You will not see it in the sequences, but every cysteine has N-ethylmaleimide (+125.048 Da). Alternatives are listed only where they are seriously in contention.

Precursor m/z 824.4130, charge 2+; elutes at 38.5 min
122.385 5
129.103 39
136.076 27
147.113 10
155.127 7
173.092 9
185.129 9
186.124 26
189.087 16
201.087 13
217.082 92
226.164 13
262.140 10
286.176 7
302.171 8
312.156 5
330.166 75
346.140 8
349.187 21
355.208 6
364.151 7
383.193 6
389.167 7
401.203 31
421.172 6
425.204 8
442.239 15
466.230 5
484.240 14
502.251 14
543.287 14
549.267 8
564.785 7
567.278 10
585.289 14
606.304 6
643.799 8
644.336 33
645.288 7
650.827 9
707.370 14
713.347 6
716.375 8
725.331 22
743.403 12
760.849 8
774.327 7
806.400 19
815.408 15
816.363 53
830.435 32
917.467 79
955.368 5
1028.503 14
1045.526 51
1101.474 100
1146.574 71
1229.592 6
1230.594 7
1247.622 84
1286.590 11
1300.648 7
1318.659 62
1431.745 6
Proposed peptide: SEIATTQSSVTTSEAK(+8.01) (0.99)
Chemical formula: C60[13C]6H114N16[15N]2O30
Calculated monoisotopic mass: 1646.8090 Da
Bonds covered: 14 of 15
Protein match: Syndapin, isoform C (Synd, A0A0B4KH28)
Protein positions: 364-379
Protein's organism: Drosophila melanogaster
Precursor neutral mass: 1646.811 Da
Order not shown by the fragments: S1-E2
Assignments: 155.127 y1, 226.164 y2, 355.208 y3, 442.239 y4, 543.287 y5, 644.336 y6, 743.403 y7, 830.435 y8, 917.467 y9, 1045.526 y10, 1146.574 y11, 1247.622 y12, 1318.659 y13, 1431.745 y14, 716.375 y14^2, 217.082 b2, 330.166 b3, 401.203 b4, 502.251 b5, 1028.503 y10-17, 564.785 y11-18^2, 1230.594 y12-17, 1300.648 y13-18, 650.827 y13-18^2, 707.370 y14-18^2, 312.156 b3-18, 383.193 b4-18, 484.240 b5-18, 585.289 b6-18, 713.347 b7-18, 189.087 a2, 302.171 a3, 815.408 prec-18^2, 173.092 internal-AT, 185.129 internal-IA, 201.087 internal-EA, 286.176 internal-IAT, 389.167 internal-TSEA

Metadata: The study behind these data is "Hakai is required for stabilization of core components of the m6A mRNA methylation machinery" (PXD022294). Biological source: Drosophila melanogaster. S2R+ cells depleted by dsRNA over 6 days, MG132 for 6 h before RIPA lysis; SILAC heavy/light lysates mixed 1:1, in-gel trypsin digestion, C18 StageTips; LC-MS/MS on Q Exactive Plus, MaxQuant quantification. Sample details: strain: S2R+; material: cells; silac mix: Hakai knockdown (heavy) vs lacZ control knockdown (light), forward. Cleaved with trypsin. Peptides were fragmented with HCD and the spectra were recorded on Q Exactive Plus.